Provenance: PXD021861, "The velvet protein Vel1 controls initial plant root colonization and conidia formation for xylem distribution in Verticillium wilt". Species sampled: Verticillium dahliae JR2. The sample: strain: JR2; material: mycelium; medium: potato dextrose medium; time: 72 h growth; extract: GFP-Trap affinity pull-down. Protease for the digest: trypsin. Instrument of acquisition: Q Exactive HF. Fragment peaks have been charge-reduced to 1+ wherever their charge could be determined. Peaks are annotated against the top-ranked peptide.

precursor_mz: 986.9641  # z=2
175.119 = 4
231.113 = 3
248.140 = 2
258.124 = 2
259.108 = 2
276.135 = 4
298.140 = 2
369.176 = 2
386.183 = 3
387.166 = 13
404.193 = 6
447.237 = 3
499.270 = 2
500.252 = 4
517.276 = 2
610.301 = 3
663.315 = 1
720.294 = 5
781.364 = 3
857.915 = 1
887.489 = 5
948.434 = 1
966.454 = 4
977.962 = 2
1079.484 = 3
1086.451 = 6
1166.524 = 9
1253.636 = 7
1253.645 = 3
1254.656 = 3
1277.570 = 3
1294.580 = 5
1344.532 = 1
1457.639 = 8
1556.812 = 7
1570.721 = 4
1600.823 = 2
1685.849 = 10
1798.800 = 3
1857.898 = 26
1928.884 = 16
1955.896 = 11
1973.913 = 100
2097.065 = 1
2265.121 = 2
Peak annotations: 175.119 -> y1; 887.489 -> y7; 1253.636 -> y11; 1556.812 -> y13; 1685.849 -> y14; 1857.898 -> y16; 720.294 -> b6; 1086.451 -> b10; 1344.532 -> b12; 1798.800 -> b16; 977.962 -> precursor-H2O++
Putative IDs:
1) DGDEFRPPGDEEIVIER, 99%
Modified residues: none | Chemical formula: C84H129N23O32 | Bond coverage: 7 of 16 | Neutral mass: 1971.914 Da